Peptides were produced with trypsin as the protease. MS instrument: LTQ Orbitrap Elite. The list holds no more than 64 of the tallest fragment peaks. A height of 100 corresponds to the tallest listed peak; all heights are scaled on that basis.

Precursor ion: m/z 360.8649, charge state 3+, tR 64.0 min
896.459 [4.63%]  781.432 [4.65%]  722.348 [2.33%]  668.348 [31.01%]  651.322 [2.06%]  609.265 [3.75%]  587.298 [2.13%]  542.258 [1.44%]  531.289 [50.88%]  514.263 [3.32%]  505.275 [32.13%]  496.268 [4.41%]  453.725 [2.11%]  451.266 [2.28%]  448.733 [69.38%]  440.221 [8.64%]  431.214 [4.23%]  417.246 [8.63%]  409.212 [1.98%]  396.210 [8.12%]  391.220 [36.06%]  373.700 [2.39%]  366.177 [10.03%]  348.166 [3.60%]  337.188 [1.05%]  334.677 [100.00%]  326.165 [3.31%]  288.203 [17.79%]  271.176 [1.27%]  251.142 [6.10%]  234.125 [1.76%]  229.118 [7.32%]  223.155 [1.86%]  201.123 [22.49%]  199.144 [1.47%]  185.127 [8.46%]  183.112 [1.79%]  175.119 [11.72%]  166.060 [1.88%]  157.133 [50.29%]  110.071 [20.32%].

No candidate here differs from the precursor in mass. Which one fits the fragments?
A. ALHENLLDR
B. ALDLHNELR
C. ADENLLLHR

It's B: ALDLHNELR. Totals of matched b and y ions: 5 for A, 12 for B and 2 for C.

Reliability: confident, 99%
Fragment matches: Imm-H 110.07, a(2) 157.13, y(1) 175.12, b(2) 185.13, internal LD-CO 201.12, internal LD 229.12, y(2)-NH3 271.18, y(2) 288.20, y(5)-NH3++ 326.17, y(5)++ 334.68, y(8)+++ 337.19, internal DLH 366.18, y(6)++ 391.22, y(3) 417.25, y(7)-NH3++ 440.22, y(7)++ 448.73, y(8)-H2O++ 496.27, y(8)++ 505.28, y(4)-NH3 514.26, y(4) 531.29, y(5)-NH3 651.32, y(5) 668.35, y(6) 781.43, y(7) 896.46